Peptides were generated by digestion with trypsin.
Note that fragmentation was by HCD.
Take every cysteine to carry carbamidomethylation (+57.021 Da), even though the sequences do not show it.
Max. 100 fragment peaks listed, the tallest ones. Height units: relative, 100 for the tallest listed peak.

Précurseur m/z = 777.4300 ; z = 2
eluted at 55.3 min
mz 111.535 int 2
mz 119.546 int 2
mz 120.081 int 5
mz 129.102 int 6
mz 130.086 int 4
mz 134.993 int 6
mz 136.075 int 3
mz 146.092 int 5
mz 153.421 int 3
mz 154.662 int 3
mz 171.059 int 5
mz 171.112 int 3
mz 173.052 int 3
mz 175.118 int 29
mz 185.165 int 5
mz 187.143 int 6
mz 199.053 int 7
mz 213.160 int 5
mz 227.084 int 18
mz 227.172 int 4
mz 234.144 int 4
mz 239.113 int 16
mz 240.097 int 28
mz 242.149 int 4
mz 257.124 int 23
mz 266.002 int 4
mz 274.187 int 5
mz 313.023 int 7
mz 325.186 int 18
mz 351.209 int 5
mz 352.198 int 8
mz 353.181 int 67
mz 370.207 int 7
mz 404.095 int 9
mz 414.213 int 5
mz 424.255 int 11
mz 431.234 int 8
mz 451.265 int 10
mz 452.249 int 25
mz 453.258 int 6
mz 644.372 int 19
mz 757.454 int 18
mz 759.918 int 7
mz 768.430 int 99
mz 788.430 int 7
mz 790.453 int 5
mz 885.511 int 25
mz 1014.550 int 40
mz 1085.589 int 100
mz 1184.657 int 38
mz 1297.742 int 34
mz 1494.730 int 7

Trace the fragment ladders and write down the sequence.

Given a precursor m/z of 777.4300 and a charge of 2+, the neutral mass equals 1552.845 Da.

y ladder (C-terminus first), start = water + proton (19.018):
y1 175.118: +156.100 = R
y2 274.187: +99.069 = V
y? 644.372: +370.185 = a gap (residues unknown)
y? 757.454: +113.082 = L/I
y? 885.511: +128.057 = Q
y? 1014.550: +129.039 = E
y? 1085.589: +71.039 = A
y? 1184.657: +99.068 = V
y? 1297.742: +113.085 = L/I
From the final y ion to the whole peptide (MH+): 256.11 = possibly Q + Q

The b ladder begins at 1.007 (a proton) and is read from the N-terminus:
b2 257.124: +256.117 = possibly Q + Q
b3 370.207: +113.083 = L/I

Partial sequence: [gap 256.117]LVAEQL[gap 370.185]VR. L is written for L/I.

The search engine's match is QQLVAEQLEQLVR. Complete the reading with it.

256.117 Da is QQ, whose residues add up to 256.117.
370.185 Da is EQL, whose residues add up to 370.185.
Peptide mass: 1552.857 Da (calculated).

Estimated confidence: highly likely
Interpreted peaks: {"VA internal": 171.112, "y1": 175.118, "LV-CO internal": 185.165, "LV internal": 213.160, "b2-H2O": 239.113, "b2-NH3": 240.097, "QL internal": 242.149, "b2": 257.124, "y2": 274.187, "b3-H2O": 352.198, "b3-NH3": 353.181, "b3": 370.207, "b4-H2O": 451.265, "b4-NH3": 452.249, "y5": 644.372, "y6": 757.454, "parent-H2O(2+)": 768.430, "y7": 885.511, "y8": 1014.550, "y9": 1085.589, "y10": 1184.657, "y11": 1297.742}